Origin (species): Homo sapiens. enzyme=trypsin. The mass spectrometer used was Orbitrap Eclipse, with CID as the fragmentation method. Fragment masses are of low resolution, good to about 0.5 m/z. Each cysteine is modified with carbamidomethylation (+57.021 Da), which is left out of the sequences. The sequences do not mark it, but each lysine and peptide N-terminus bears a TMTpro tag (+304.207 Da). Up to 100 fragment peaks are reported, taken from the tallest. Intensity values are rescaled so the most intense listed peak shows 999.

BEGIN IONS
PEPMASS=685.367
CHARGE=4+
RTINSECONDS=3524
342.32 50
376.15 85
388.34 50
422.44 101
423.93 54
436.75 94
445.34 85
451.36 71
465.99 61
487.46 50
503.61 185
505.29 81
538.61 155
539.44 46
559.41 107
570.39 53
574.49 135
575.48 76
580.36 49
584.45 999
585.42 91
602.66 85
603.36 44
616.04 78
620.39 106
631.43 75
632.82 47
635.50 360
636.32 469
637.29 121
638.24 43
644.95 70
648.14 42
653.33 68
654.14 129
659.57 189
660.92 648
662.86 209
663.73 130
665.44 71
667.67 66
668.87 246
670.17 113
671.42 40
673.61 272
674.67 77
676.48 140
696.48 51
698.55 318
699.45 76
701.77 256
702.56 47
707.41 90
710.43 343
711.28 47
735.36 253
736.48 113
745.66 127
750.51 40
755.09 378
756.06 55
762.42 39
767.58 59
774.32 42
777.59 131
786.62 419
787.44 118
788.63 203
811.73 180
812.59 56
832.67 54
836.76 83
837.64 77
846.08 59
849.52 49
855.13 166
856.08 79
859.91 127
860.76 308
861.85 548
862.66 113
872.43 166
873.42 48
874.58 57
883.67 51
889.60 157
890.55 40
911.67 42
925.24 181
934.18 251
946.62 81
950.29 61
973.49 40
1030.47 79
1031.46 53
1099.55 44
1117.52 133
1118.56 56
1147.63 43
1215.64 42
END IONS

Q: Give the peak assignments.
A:
y4	376.15
y6 +ME	636.32
y7 +V	735.36
y8 +H	872.43
y8(2+)	436.75
y9 +T	973.49
y10 +G	1030.47
y11(2+) +S	559.41
y12(2+) +L	616.04
y15(2+) +PML	786.62
b3 +SLD	620.39
b5(2+) +KD	584.45
b7(2+) +PM	698.55
b8(2+) +L	755.09
b9(2+) +L	811.73
b10(2+) +S	855.13
b11(2+) +G	883.67
b12(2+) +T	934.18
b13(3+) +H	668.87
b16(3+) +VME	788.63
b18(3+) +GS	836.76
b12-H2O(2+)	925.24
y5 or b2	505.29
y18(3+) or b15(3+)	745.66
y11 or y18(2+)	1117.52
y6+i	637.29
y7+i	736.48
y8+i	873.42
y10+i	1031.46

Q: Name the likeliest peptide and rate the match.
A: SLDKDPMLLSGTHVMEGSGR
Match probability: 0.99

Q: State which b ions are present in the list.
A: b3, b5, b7, b8, b9, b10, b11, b12, b13, b16 and b18.

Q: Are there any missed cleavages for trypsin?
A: Missed cleavage count: 1; located after K4.

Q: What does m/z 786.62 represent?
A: The signal at m/z 786.62 corresponds to y15(2+), namely the last 15 residues (PMLLSGTHVMEGSGR), charge 2+.

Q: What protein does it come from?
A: Plasma membrane calcium-transporting ATPase 4 (ATP2B4, P23634), residues 249 to 268.